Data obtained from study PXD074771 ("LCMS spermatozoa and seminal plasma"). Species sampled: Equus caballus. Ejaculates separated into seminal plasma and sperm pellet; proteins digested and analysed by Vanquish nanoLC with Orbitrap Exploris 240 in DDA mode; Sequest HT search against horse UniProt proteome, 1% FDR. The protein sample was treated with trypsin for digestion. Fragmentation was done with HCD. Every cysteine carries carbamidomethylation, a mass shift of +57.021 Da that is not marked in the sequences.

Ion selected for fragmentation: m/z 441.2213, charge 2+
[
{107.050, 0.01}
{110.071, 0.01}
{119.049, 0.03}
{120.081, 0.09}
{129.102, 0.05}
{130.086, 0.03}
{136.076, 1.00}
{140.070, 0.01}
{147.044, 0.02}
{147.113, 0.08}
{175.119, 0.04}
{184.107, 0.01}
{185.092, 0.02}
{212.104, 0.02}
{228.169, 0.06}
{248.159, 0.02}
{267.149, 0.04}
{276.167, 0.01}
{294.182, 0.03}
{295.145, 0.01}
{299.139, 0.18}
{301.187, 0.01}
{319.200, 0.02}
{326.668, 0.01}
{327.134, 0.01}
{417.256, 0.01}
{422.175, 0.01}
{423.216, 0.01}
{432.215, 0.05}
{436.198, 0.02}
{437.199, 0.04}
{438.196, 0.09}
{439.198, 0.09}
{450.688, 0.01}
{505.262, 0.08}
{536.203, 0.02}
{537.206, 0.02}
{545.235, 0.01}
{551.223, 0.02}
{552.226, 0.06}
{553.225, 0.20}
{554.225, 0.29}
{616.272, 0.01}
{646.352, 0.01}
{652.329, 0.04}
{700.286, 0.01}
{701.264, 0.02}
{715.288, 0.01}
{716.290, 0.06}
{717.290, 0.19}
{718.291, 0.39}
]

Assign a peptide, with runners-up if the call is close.
1) QTFGEATK (0.99)

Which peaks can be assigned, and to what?
| m/z | ion |
|---|---|
| 120.081 | F immonium |
| 129.102 | y1-H2O |
| 130.086 | y1-NH3 |
| 147.113 | y1 |
| 212.104 | b2-H2O |
| 248.159 | y2 |
| 301.187 | y3-H2O |
| 319.200 | y3 |
| 326.668 | y6²⁺ |
| 432.215 | precursor-H2O²⁺ |
| 505.262 | y5 |
| 545.235 | b5-H2O |
| 616.272 | b6-H2O |
| 652.329 | y6 |

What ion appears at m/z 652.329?
m/z 652.329 is identified as y6, representing the last 6 residues (FGEATK), charge 1+.